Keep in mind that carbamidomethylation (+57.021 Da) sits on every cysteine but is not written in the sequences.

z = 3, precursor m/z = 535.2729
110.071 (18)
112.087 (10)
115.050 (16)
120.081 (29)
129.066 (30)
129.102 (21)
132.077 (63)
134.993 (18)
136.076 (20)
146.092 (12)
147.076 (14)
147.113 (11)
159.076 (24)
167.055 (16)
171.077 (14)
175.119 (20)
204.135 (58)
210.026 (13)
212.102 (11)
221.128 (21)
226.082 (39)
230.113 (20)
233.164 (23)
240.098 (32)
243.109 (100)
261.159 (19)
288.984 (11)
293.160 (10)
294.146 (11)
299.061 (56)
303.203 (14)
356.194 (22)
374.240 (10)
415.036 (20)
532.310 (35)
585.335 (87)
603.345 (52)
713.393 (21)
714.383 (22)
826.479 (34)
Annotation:
147.113  y1
204.135  y2
303.203  y3
374.240  y4
532.310  y6
603.345  y7
129.102  y1-H2O
585.335  y7-H2O
713.393  y8-H2O
714.383  y8-NH3
212.102  internal-ASA-H2O
230.113  internal-ASA
Candidate: QSLTSGGNQQASAAVGK
Est. probability: 0.90
Also possible: -
Mods: none
Molecular formula: C64H110N22O26
Calculated mass: 1602.7962 Da
Matched intensity: 34%
From protein: Large ribosomal subunit protein uL18 (rplR, Q31L22)
Position in protein: 63-79
Organism: Synechococcus elongatus
Residues whose order the peaks leave open: Q1-Q10, S12-A13

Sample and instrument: Material from Synechococcus elongatus PCC 7942 = FACHB-805 was analysed. Protease for the digest: trypsin. The instrument was Q Exactive. Peaks come from MaxQuant's processed lists, in which most multiply charged fragments are given as 1+.